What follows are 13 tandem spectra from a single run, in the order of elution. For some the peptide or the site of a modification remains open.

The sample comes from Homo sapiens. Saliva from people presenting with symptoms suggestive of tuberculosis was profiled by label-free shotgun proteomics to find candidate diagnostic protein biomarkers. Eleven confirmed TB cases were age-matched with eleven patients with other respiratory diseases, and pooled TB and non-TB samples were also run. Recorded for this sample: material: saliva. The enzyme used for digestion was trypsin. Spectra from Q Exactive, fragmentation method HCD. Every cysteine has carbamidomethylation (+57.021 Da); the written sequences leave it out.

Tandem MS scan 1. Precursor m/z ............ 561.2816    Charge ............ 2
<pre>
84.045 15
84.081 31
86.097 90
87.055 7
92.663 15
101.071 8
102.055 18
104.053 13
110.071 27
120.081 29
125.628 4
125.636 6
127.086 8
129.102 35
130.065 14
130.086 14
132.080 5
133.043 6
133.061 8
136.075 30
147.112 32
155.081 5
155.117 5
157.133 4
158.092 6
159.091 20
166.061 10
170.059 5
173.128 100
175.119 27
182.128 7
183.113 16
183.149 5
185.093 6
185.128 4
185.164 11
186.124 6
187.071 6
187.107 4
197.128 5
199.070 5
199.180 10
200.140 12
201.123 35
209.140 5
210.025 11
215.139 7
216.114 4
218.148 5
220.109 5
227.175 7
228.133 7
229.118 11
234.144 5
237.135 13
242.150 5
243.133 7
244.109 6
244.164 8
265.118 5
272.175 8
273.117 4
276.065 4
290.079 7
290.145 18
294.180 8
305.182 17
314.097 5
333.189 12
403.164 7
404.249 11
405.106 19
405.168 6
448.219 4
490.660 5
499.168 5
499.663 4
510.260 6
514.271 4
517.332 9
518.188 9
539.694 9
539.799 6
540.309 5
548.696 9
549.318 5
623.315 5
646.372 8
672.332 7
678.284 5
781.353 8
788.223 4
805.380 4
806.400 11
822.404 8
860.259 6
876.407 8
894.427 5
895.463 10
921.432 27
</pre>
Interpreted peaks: 84.045 -> E-18 immonium | 84.081 -> K-17 immonium | 86.097 -> L/I immonium | 102.055 -> E immonium | 129.102 -> y1-18 | 130.086 -> y1-17 | 133.043 -> C(cam) immonium | 147.112 -> y1 | 173.128 -> a2 | 183.113 -> b2-18 | 200.140 -> y2-18 | 201.123 -> b2 | 218.148 -> y2 | 305.182 -> y3 | 403.164 -> int. CEI | 404.249 -> y4 | 405.106 -> int. DCE | 517.332 -> y5 | 518.188 -> int. LDCE | 646.372 -> y6 | 806.400 -> y7 | 921.432 -> y8
Sequence: SLDCEIVSAK, confident, 99%
Calculated monoisotopic mass: 1120.5434 Da | Precursor mass error: +4.7 ppm | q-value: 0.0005

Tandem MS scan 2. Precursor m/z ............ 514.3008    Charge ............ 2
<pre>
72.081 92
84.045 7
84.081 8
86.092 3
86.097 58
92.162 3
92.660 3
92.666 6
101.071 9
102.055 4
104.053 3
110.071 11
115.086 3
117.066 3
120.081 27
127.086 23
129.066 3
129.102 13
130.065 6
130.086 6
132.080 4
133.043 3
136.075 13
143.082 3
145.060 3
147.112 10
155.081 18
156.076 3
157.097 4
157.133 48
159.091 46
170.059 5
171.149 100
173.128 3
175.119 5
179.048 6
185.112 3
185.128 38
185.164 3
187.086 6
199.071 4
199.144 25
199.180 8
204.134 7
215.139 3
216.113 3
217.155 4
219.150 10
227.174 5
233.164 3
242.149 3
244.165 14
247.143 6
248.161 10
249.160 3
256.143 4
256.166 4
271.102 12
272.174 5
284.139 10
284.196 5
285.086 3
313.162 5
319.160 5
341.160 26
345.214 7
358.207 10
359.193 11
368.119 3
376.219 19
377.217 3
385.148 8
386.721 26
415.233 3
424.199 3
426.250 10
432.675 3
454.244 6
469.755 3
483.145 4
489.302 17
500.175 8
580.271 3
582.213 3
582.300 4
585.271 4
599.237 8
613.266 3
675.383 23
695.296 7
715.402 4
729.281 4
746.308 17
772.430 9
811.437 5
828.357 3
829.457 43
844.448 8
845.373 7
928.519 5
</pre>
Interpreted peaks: 72.081 -> V immonium | 84.045 -> Q-17 immonium | 84.081 -> K-17 immonium | 86.097 -> L/I immonium | 101.071 -> Q immonium | 127.086 -> int. GP-28 | 129.102 -> y1-18 | 130.086 -> y1-17 | 147.112 -> y1 | 155.081 -> int. GP | 157.097 -> int. VG | 159.091 -> W immonium | 171.149 -> a2 | 199.144 -> b2 | 242.149 -> int. IQ | 248.161 -> y2 | 256.143 -> int. PW-28 | 256.166 -> b3 | 284.139 -> int. PW | 341.160 -> int. GPW | 358.207 -> y3-18 | 359.193 -> y3-17 | 376.219 -> y3 | 386.721 -> y6^2+ | 415.233 -> y7^2+ | 454.244 -> int. GPWI | 489.302 -> y4 | 675.383 -> y5 | 772.430 -> y6 | 829.457 -> y7 | 928.519 -> y8
Sequence: VVGPWIQTK, confident, 99%
Calculated monoisotopic mass: 1026.5862 Da | Precursor mass error: +0.8 ppm | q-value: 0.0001

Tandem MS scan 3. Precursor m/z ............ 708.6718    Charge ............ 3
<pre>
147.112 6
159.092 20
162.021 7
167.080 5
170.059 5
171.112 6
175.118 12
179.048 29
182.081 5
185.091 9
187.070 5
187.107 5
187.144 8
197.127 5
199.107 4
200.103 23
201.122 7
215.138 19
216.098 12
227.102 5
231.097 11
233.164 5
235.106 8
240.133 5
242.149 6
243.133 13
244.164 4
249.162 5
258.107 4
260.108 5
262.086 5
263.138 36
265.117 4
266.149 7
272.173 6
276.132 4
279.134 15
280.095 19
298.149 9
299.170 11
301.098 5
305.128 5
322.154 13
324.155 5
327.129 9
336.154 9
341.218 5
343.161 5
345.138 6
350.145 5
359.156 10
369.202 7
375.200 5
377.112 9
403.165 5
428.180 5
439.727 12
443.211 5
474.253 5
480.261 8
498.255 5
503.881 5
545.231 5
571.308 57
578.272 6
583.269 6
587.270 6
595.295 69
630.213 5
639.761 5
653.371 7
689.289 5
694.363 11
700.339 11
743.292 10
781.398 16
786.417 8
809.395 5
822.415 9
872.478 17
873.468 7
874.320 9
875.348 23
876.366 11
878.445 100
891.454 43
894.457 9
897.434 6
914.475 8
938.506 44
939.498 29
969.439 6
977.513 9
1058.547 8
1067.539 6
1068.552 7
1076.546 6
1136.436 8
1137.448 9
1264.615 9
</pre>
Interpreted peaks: 175.118 -> y1 | 215.138 -> a2 | 243.133 -> b2 | 298.149 -> y5^2+ | 327.129 -> int. ESQ-18 | 345.138 -> int. ESQ | 369.202 -> y3 | 403.165 -> int. ELC | 439.727 -> y8^2+ | 480.261 -> y9-18^2+ | 578.272 -> y5-17 | 587.270 -> b5 | 595.295 -> y5 | 694.363 -> y6 | 700.339 -> b6 | 781.398 -> y7 | 878.445 -> y8 | 977.513 -> y9 | 1264.615 -> y12
Sequence: LESQELCGTEVPSVPEHGR, confident, 99%
Calculated monoisotopic mass: 2122.9953 Da | Precursor mass error: -0.8 ppm | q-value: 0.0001

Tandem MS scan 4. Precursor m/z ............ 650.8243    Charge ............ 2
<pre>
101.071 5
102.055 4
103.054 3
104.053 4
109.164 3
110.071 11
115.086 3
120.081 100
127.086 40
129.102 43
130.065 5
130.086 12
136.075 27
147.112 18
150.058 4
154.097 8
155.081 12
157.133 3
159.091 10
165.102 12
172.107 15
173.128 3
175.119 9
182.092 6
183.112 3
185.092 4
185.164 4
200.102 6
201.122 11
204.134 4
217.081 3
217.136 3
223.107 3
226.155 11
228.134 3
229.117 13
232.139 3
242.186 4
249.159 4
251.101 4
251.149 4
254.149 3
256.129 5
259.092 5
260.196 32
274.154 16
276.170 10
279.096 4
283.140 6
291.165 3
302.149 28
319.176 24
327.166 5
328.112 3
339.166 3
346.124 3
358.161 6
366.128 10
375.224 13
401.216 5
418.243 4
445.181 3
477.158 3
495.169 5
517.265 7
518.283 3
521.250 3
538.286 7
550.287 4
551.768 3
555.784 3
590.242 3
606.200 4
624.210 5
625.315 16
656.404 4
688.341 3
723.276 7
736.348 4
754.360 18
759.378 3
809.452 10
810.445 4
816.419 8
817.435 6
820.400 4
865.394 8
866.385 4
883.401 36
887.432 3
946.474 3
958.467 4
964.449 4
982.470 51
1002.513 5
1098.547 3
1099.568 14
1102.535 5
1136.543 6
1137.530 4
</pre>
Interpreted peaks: 102.055 -> E immonium | 120.081 -> F immonium | 129.102 -> y1-18 | 130.086 -> y1-17 | 136.075 -> Y immonium | 147.112 -> y1 | 201.122 -> int. VE-28 | 217.081 -> int. ES | 223.107 -> int. SY-28 | 229.117 -> int. VE | 242.186 -> y2-18 | 251.101 -> int. SY | 259.092 -> int. EE | 260.196 -> y2 | 279.096 -> int. YD | 302.149 -> b2-17 | 319.176 -> b2 | 328.112 -> int. EES-18 | 346.124 -> int. EES | 358.161 -> int. VEE | 366.128 -> int. SYD | 375.224 -> y3 | 401.216 -> b3-17 | 418.243 -> b3 | 495.169 -> int. ESYD | 538.286 -> y4 | 625.315 -> y5 | 736.348 -> y6-18 | 754.360 -> y6 | 865.394 -> y7-18 | 883.401 -> y7 | 982.470 -> y8
Sequence: FK(+43.01)VEESYDLK, fairly confident, 90%
Calculated monoisotopic mass: 1299.6347 Da | Precursor mass error: -0.5 ppm

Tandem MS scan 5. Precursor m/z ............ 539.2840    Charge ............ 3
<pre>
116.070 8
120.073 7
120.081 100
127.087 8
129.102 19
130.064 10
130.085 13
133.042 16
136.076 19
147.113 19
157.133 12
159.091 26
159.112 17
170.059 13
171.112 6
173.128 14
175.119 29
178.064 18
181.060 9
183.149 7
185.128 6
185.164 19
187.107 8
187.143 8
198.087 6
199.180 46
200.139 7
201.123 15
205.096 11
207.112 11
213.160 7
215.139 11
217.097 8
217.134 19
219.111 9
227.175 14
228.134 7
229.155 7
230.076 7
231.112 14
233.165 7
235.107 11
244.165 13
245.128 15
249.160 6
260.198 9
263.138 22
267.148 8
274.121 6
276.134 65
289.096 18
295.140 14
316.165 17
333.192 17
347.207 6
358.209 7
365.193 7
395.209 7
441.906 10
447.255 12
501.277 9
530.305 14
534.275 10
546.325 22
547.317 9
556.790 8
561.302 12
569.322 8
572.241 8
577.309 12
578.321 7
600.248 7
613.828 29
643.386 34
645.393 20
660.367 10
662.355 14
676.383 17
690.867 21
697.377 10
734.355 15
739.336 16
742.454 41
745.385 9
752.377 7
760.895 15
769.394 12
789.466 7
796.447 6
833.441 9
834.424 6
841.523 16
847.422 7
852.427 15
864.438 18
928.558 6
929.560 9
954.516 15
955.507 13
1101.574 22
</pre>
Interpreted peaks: 120.081 -> F immonium | 129.102 -> y1-18 | 130.085 -> y1-17 | 133.042 -> C(cam) immonium | 147.113 -> y1 | 159.091 -> W immonium | 199.180 -> a2 | 227.175 -> b2 | 316.165 -> y2-17 | 333.192 -> y2 | 365.193 -> int. VQH | 569.322 -> y4 | 697.377 -> y5 | 796.447 -> y6 | 954.516 -> y8 | 1101.574 -> y9
Sequence: LLCQFGTVQHVWK, fairly confident, 95%
Calculated monoisotopic mass: 1614.8341 Da | Precursor mass error: -2.4 ppm | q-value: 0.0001

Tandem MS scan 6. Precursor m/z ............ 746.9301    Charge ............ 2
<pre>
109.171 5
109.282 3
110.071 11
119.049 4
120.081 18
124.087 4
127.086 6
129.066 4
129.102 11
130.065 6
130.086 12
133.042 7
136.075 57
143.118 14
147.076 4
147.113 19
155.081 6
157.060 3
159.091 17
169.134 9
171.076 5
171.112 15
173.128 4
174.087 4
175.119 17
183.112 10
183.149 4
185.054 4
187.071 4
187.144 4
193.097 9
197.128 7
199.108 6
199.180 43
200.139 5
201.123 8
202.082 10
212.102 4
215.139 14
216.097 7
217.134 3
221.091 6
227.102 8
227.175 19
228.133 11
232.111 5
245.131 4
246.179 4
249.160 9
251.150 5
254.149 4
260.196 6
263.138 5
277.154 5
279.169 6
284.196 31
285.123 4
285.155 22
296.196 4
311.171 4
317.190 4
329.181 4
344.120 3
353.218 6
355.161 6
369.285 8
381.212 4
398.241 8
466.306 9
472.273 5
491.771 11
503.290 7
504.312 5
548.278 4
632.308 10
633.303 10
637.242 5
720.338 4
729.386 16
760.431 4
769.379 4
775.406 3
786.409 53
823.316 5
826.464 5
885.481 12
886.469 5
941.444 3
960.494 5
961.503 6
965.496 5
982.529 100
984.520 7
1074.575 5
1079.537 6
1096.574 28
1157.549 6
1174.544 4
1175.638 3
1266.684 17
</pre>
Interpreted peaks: 175.119 -> y1 | 199.180 -> a2 | 227.175 -> b2 | 254.149 -> int. PVG | 284.196 -> b3 | 285.155 -> int. GLN | 311.171 -> int. NPV | 329.181 -> int. SQI | 398.241 -> int. IGLN | 491.771 -> y9^2+ | 503.290 -> y4 | 729.386 -> y6 | 769.379 -> y7-17 | 786.409 -> y7 | 885.481 -> y8 | 965.496 -> y9-17 | 982.529 -> y9 | 1079.537 -> y10-17 | 1096.574 -> y10 | 1266.684 -> y12
Sequence: LIGLNPVGPESQIR, confident, 99%
Calculated monoisotopic mass: 1491.8409 Da | Precursor mass error: +3.2 ppm | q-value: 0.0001

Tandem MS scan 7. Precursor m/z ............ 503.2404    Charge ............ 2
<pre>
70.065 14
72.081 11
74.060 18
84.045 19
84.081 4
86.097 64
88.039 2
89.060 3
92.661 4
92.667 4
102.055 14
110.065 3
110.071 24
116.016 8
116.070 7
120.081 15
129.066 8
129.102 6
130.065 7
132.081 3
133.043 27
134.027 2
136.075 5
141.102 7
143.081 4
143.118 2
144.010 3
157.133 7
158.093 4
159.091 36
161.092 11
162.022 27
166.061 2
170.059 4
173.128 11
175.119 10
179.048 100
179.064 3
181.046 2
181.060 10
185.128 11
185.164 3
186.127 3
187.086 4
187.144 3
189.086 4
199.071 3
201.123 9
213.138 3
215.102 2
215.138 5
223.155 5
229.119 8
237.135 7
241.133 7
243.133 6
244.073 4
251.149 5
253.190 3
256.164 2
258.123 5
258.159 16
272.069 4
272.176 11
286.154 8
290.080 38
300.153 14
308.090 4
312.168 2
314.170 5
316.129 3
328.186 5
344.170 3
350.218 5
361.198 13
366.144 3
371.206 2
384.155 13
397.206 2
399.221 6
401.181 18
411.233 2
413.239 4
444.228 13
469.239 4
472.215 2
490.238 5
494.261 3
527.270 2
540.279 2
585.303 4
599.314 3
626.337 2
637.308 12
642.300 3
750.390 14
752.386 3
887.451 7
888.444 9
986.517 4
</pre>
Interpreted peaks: 72.081 -> V immonium | 84.045 -> E-18 immonium | 86.097 -> L/I immonium | 88.039 -> D immonium | 102.055 -> E immonium | 133.043 -> C(cam) immonium | 159.091 -> W immonium | 179.048 -> y1 | 258.159 -> a2 | 286.154 -> b2 | 290.080 -> y2-18 | 300.153 -> int. DIA | 308.090 -> y2 | 314.170 -> int. ALE | 328.186 -> int. VDI | 399.221 -> int. VDIA | 401.181 -> b3 | 413.239 -> int. DIAL | 585.303 -> b5
Sequence: WVDIALEC, confident, 98%
Calculated monoisotopic mass: 1004.4637 Da | Precursor mass error: +2.5 ppm | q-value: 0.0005

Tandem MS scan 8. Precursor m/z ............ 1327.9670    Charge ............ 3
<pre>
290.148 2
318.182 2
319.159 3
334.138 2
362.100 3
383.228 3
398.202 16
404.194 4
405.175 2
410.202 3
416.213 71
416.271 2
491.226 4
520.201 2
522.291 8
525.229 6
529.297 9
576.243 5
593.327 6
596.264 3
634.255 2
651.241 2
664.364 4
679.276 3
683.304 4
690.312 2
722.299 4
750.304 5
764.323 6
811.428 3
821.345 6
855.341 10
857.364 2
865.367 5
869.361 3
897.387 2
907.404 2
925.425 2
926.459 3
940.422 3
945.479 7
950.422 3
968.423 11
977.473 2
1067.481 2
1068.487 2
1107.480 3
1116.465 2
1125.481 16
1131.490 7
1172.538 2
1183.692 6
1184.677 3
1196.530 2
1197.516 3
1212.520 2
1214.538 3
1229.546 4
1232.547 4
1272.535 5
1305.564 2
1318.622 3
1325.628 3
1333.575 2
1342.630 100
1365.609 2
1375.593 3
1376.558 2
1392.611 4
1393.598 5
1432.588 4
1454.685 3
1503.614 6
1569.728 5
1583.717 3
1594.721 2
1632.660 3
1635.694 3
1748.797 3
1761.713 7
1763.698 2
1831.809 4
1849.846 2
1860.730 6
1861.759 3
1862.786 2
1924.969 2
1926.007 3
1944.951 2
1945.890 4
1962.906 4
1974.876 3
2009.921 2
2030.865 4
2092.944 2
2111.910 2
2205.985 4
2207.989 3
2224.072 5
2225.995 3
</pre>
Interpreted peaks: 1116.465 -> b11 | 1212.520 -> b12-17 | 1229.546 -> b12 | 1375.593 -> b13-17 | 1392.611 -> b13 | 1594.721 -> b15 | 1924.969 -> y36-17^2+ | 2009.921 -> b19 | 2092.944 -> b20-18 | 2224.072 -> b21
Sequence: NFPPSQDASGDLYTTSSQLTLPATQCLAGKSVTCHVK via the M+2 peak, doubtful, 25%; else NFPPSQDASGDLYTTSSQLTLPATQ(+0.98)CLAGKSVTCHVK via the M+1 peak, doubtful, 25%; else NFPPSQDASGDLYTTSSQ(+0.98)LTLPATQCLAGKSVTCHVK via the M+1 peak, doubtful, 5%
A deamidated peptide is hard to tell from a heavier isotope of the unmodified one.

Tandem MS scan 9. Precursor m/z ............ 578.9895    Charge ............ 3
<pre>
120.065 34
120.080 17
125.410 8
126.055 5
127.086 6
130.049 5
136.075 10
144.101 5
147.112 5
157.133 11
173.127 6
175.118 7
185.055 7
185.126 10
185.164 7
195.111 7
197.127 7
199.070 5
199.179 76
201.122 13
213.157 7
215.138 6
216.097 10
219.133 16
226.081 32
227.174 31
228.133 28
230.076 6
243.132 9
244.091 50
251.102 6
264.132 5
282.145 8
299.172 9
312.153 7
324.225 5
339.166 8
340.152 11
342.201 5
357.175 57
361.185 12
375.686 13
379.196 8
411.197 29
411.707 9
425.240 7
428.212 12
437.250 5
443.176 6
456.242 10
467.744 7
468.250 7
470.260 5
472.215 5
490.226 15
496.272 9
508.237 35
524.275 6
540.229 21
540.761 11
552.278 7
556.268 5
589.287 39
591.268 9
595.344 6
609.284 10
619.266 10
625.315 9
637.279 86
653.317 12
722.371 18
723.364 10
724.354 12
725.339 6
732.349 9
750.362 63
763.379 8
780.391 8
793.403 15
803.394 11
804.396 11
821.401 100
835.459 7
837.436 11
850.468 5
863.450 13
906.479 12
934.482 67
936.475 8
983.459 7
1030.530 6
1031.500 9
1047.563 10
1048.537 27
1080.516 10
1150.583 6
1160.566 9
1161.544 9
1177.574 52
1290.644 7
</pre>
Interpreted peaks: none
Sequence: unknown

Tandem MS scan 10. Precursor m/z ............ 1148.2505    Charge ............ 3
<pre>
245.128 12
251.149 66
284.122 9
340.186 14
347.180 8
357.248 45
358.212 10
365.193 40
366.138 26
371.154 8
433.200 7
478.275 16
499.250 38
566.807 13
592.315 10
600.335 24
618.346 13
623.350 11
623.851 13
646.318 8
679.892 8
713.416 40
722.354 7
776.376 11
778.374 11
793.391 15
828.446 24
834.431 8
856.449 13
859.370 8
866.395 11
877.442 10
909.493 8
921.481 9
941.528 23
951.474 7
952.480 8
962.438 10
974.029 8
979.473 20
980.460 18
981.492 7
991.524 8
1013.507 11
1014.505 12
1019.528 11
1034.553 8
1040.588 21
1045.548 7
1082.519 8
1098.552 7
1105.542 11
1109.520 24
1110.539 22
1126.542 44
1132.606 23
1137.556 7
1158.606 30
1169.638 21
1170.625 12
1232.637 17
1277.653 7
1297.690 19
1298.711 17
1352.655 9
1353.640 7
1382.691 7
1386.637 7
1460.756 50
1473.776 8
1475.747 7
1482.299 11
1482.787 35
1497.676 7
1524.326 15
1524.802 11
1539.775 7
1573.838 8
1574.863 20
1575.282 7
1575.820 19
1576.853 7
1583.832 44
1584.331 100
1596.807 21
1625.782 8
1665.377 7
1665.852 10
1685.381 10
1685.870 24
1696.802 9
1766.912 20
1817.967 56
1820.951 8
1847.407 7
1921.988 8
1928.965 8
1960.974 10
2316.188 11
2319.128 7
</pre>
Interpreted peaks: none
Sequence: unknown

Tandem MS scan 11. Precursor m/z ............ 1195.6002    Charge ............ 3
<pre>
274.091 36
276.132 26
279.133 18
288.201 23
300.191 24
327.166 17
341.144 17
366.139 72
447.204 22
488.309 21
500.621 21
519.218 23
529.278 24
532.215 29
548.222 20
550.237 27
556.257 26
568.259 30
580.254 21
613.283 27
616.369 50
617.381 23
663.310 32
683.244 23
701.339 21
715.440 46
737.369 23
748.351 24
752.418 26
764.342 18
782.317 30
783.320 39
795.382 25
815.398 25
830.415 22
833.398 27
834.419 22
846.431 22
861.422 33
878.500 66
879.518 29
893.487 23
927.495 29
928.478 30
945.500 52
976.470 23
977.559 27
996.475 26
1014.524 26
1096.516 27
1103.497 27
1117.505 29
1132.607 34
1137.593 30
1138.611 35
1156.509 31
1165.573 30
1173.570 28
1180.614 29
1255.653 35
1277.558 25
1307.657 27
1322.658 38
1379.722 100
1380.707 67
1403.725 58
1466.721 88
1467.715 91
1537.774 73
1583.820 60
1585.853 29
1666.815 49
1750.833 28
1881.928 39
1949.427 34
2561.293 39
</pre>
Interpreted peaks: 288.201 -> y2 | 488.309 -> y4 | 519.218 -> int. FQQD | 616.369 -> y5 | 663.310 -> int. PGMYTL | 715.440 -> y6 | 815.398 -> b7-17 | 878.500 -> y7 | 927.495 -> b8-18 | 928.478 -> b8-17 | 945.500 -> b8 | 977.559 -> y8 | 1137.593 -> y9 | 1255.653 -> b11 | 1322.658 -> y11 | 1379.722 -> y12 | 1466.721 -> y13 | 1467.715 -> y13 M+1 | 1537.774 -> y14 | 1666.815 -> y15
Sequence: LVFQQDTLPNVPGMYTLEASGQGCVYVQTVLR via the M+1 peak, leaning, 75%

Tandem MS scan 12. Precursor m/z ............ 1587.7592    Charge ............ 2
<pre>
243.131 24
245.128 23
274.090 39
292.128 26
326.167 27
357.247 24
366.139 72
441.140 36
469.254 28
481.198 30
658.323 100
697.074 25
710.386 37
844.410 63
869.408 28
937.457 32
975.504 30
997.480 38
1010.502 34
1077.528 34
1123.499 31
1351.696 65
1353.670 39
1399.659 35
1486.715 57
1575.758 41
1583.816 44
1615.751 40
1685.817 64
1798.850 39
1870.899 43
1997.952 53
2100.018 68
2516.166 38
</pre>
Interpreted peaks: 658.323 -> y5 | 844.410 -> y6 | 1399.659 -> y11 | 1486.715 -> y12 | 1615.751 -> y13 | 1870.899 -> y16 | 2100.018 -> y18
Sequence: GMDLEETSVLTQALAQ(+0.98)SGQQLEWPEAWR, leaning, 80%; else GMDLEETSVLTQ(+0.98)ALAQSGQQLEWPEAWR, doubtful, 5%
The peaks do not settle the modification site.

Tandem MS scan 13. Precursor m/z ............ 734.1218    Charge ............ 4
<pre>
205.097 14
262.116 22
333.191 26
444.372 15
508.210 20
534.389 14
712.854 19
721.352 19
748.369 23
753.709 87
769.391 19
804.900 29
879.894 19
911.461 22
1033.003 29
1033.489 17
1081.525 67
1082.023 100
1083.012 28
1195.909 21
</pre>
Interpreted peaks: 205.097 -> b2 | 262.116 -> b3 | 712.854 -> y10^2+ | 721.352 -> y17^3+ | 753.709 -> y18^3+ | 769.391 -> y11^2+ | 804.900 -> y12^2+ | 911.461 -> y14^2+ | 1033.003 -> y16^2+ | 1081.525 -> y17^2+ | 1082.023 -> y17^2+ M+1
Sequence: FGGVQVSPPNENVAIHNPFRPWWER, fairly confident, 90%
Calculated monoisotopic mass: 2932.4521 Da | Precursor mass error: +2.0 ppm | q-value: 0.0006